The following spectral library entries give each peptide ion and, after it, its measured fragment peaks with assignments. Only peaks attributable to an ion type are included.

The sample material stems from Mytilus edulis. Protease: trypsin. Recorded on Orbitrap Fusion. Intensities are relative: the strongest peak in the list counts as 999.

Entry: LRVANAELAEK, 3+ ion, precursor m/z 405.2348
129.103 352 y1-H2O
130.087 286 y1-NH3
147.113 540 y1
157.134 113 int LA-CO
173.093 181 int AE-CO
185.129 183 int LA
186.088 71 int AN
201.088 248 int AE
253.167 410 b2-NH3
258.146 548 y2-H2O
270.194 284 b2
276.157 360 y2
314.173 133 int AEL
341.269 79 a3
347.195 753 y3
369.263 200 b3
412.306 164 a4
440.301 408 b4
460.280 713 y4
526.349 140 a5
537.318 102 b5-NH3
554.344 999 b5
571.313 220 y5-H2O
589.323 187 y5
597.387 587 a6
608.357 144 b6-NH3
625.382 466 b6
660.361 91 y6
726.431 156 a7
737.399 252 b7-NH3
754.425 258 b7
Chance of being right: 99%

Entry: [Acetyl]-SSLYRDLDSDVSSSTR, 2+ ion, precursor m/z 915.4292
175.119 82 y1
259.140 33 y2-NH3
302.170 34 a3
312.156 73 b3-H2O
330.166 102 b3
493.233 31 b4
520.238 37 y5-NH3
537.267 45 y5
621.336 30 a5
636.334 520 y6
649.333 146 b5
764.360 989 b6
838.394 598 y8
877.442 42 b7
906.429 452 parent-H2O^2+
953.424 85 y9
992.473 460 b8
1048.496 37 y10-H2O
1066.505 999 y10
1163.522 150 y11-H2O
1181.534 263 y11
1194.532 436 b10
1293.603 91 b11
1320.615 58 y12-NH3
1380.630 33 b12
1483.664 50 y13-NH3
1554.710 29 b14
Chance of being right: 99%

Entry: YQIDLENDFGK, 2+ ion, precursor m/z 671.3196
129.103 64 y1-H2O
130.086 69 y1-NH3
136.076 999 imm Y
147.112 47 y1
201.125 73 int ID-CO
204.135 83 y2
229.118 59 int ID
275.103 228 b2-NH3
292.130 712 b2
351.204 254 y3
357.180 58 int QID
466.232 116 y4
580.276 172 y5
580.787 78 y10-H2O^2+
709.317 153 y6
822.401 246 y7
920.402 54 y8-NH3
937.429 497 y8
1033.480 50 y9-NH3
1050.514 652 y9
1161.545 104 y10-NH3
Chance of being right: 99%

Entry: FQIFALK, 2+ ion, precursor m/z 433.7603
120.081 999 imm F
129.103 92 y1-H2O
130.087 56 y1-NH3
147.113 171 y1
259.109 90 b2-NH3
260.197 150 y2
261.162 77 int IF
276.135 174 b2
331.237 87 y3
332.198 229 int IFA
372.193 78 b3-NH3
389.217 73 b3
478.307 192 y4
591.392 232 y5
702.424 143 y6-NH3
Chance of being right: 98%

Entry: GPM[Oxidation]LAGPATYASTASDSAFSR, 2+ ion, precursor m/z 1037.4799
302.119 239 b3
387.209 135 a4
409.217 105 y3
415.202 173 b4
422.240 275 b5-CH4SO
458.246 335 a5
486.242 233 b5
567.292 225 y5
769.355 100 y7
821.388 104 y17-H2O^2+
1028.464 242 y10
1099.496 248 y11
1262.568 266 y12
1363.618 193 y13
1531.705 580 y15
1588.723 999 y16
1659.767 381 y17
Chance of being right: 99%